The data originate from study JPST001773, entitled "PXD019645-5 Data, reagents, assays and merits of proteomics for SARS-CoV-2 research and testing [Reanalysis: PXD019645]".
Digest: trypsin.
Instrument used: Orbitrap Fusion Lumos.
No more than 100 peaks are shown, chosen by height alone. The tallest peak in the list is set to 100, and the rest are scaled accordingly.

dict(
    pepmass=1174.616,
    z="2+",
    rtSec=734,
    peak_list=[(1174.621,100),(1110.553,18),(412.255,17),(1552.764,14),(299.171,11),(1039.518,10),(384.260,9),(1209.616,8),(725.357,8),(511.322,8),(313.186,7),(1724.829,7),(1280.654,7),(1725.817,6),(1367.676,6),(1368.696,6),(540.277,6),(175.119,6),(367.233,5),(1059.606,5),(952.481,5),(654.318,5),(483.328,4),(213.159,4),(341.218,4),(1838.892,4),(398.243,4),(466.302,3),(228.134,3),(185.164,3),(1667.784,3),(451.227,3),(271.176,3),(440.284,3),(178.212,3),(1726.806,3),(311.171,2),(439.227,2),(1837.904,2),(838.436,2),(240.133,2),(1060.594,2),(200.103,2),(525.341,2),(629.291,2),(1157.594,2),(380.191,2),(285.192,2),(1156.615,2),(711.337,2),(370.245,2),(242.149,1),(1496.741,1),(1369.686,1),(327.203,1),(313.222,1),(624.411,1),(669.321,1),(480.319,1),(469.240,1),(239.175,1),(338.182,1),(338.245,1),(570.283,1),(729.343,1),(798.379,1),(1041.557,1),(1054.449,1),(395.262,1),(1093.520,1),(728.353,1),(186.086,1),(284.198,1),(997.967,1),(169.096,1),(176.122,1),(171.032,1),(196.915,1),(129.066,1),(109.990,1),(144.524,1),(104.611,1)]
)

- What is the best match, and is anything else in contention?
  #1 VLAGAVIGDGQSAVASNIANTTYR - confident, 99%

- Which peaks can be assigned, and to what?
  - y10, 1110.55
- b5, 412.26
- y15, 1552.76
- int NIA, 299.17
- y9, 1039.52
- a5, 384.26
- y11, 1209.62
- y6, 725.36
- b6, 511.32
- int LAGA, 313.19
- y17, 1724.83
- y12, 1280.65
- y13, 1367.68
- y4, 540.28
- y1, 175.12
- y8, 952.48
- y5, 654.32
- a6, 483.33
- b2, 213.16
- b4, 341.22
- int NI, 228.13
- a2, 185.16
- y16, 1667.78
- y3, 439.23
- y18, 1837.90
- y7, 838.44
- int AGA, 200.10
- int LAG, 242.15
- a4, 313.22
- b7, 624.41
- y2, 338.18
- y10-NH3, 1093.52
- int GQ, 186.09
- b3, 284.20
- y1 iso1, 176.12
- int AG, 129.07

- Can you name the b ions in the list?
  b2, b3, b4, b5, b6 and b7.

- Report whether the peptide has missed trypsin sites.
  Count: 0.

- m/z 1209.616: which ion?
  The ion y11 accounts for m/z 1209.616: the last 11 residues (VASNIANTTYR), charge 1+.